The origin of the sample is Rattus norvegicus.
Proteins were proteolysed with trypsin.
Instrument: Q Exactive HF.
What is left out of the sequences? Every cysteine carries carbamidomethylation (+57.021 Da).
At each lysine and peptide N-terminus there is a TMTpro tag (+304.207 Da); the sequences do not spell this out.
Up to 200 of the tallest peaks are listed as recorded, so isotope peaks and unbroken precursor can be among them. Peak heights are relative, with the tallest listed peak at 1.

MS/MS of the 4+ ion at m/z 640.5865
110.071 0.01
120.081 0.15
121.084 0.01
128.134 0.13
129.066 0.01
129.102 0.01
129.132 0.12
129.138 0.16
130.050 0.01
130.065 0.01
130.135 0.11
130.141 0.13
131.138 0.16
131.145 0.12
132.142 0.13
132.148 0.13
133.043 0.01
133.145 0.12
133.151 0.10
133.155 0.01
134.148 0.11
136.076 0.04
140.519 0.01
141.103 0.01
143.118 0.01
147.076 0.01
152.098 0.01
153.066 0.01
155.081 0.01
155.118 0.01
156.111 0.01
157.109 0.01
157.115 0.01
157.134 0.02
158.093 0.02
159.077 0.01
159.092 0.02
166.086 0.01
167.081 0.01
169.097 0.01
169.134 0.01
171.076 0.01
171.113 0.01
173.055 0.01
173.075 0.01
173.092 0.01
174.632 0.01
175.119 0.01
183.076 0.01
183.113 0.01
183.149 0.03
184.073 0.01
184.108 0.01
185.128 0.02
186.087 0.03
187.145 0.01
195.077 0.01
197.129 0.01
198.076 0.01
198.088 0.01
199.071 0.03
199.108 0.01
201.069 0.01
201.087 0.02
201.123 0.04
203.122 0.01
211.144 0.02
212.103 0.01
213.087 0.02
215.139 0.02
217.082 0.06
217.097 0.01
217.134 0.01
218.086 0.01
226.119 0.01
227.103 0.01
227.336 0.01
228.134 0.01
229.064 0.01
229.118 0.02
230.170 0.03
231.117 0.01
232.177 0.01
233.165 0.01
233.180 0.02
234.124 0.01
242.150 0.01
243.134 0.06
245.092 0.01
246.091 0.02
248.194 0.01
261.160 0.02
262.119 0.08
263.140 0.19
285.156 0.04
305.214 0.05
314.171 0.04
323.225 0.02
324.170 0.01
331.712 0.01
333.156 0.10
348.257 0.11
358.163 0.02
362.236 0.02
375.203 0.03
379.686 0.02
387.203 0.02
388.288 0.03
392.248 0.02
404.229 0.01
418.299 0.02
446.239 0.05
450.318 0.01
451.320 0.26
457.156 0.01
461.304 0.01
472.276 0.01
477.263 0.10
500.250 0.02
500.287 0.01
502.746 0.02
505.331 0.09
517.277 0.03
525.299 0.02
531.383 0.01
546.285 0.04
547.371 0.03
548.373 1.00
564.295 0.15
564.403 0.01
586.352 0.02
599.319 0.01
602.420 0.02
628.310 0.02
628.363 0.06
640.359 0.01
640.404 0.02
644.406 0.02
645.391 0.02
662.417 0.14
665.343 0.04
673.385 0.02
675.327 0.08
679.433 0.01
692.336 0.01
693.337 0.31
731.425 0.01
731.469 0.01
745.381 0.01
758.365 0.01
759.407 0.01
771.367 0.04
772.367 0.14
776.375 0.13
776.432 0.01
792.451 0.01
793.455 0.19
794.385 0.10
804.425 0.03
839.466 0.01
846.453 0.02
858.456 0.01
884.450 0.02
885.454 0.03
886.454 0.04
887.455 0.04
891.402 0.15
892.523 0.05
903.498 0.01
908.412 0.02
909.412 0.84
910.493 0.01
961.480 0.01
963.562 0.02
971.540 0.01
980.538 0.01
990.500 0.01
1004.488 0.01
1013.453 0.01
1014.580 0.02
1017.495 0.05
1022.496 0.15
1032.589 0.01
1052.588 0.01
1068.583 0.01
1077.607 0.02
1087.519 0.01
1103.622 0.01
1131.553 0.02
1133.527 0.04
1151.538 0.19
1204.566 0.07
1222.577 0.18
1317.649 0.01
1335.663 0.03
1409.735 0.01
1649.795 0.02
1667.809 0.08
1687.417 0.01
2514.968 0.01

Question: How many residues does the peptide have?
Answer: 18 amino acid residues.

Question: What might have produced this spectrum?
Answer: GDSETDLEALFNAVMNPK [secure]

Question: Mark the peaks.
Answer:
| m/z | ion |
|---|---|
| 548.373 | y2 |
| 909.412 | b6 |
| 693.337 | b4 |
| 451.320 | y1 |
| 793.455 | y4 |
| 1151.538 | b8 |
| 1222.577 | b9 |
| 129.138 | reporter |
| 131.138 | reporter |
| 120.081 | F immonium |
| 891.402 | b6-H2O |
| 1022.496 | b7 |
| 564.295 | b3 |
| 662.417 | y3 |
| 128.134 | reporter |
| 130.141 | reporter |
| 132.142 | reporter |
| 776.375 | b5-H2O |
| 132.148 | reporter |
| 133.145 | reporter |
| 131.145 | reporter |
| 129.132 | reporter |
| 130.135 | reporter |
| 134.148 | reporter |
| 477.263 | b2 |
| 794.385 | b5 |
| 133.151 | reporter |
| 333.156 | internal FNA |
| 262.119 | internal FN |
| 1667.809 | b13 |
| 675.327 | b4-H2O |
| 1204.566 | b9-H2O |
| 217.082 | internal SE |
| 243.134 | internal LE |
| 305.214 | whole tag |
| 892.523 | y5 |
| 446.239 | internal ALFN |
| 285.156 | internal NAV |
| 1133.527 | b8-H2O |
| 546.285 | b3-H2O |
| 665.343 | a4 |
| 314.171 | internal LEA |
| 201.123 | internal DL-CO |
| 186.087 | internal NA |
| 199.071 | internal SE-H2O |
| 375.203 | internal LFN |
| 1335.663 | b10 |
| 963.562 | y6 |
| 229.118 | internal DL |
| 358.163 | internal DLE |
| 246.091 | internal MN |
| 157.134 | internal AL-CO |
| 185.128 | internal AL |
| 362.236 | b1 |
| 261.160 | internal LF |
| 1077.607 | y7 |
| 644.406 | y3-H2O |
| 201.087 | internal EA |
| 1649.795 | b13-H2O |
| 158.093 | internal NA-CO |
| 215.139 | internal LE-CO |
| 645.391 | y3-NH3 |
| 121.084 | F immonium iso1 |
| 171.113 | internal AV |
| 233.165 | internal LF-CO |
| 173.092 | internal EA-CO |
| 331.712 | y3²⁺ |
| 776.432 | y4-NH3 |
| 203.122 | internal VM-CO |
| 234.124 | internal FN-CO |
| 212.103 | internal NP |
| 143.118 | internal AV-CO |
| 1004.488 | b7-H2O |
| 133.155 | reporter |
| 218.086 | internal SE iso1 |
| 1317.649 | b10-H2O |
| 184.108 | internal NP-CO |
| 183.076 | internal EA-H2O |
| 231.117 | internal VM |